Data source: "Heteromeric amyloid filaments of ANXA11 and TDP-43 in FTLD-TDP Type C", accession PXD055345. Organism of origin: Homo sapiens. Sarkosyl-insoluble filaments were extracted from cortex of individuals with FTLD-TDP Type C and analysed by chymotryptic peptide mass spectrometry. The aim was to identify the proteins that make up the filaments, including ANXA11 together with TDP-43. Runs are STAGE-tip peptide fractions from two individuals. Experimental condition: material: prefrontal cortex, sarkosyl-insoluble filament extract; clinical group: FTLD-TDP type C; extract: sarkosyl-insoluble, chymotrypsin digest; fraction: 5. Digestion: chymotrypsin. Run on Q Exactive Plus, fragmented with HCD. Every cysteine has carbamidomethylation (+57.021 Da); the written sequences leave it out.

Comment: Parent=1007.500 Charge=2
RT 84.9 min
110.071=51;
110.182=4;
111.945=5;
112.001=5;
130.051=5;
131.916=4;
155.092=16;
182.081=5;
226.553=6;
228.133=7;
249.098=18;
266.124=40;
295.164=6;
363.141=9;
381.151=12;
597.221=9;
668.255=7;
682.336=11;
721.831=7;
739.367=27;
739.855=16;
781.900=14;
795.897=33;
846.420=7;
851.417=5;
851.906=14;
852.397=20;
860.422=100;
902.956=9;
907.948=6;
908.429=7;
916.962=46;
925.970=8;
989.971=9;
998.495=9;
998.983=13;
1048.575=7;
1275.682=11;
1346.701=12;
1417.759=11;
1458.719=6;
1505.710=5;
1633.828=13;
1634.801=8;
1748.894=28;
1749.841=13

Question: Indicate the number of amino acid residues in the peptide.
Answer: 17 residues long.

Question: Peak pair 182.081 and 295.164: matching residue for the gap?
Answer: The match is leucine or isoleucine (L/I): gap 113.083, residue mass 113.084.

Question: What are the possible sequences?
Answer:
1. HQDSEAAINRQINLELY, probability 99%

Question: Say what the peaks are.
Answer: 860.422 b15^2, 110.071 imm H, 916.962 b16^2, 266.124 b2, 795.897 b14^2, 1748.894 y15, 739.367 b13^2, 852.397 b8, 249.098 b2-NH3, 851.906 b15-NH3^2, 1633.828 y14, 998.983 p-NH3^2, 381.151 b3, 1275.682 y10, 682.336 b12^2, 1417.759 y12, 363.141 b3-H2O, 998.495 p-H2O^2, 597.221 b5, 668.255 b6, 228.133 int(IN), 1048.575 y8, 295.164 y2, 907.948 b16-H2O^2, 182.081 y1, 851.417 b15-H2O^2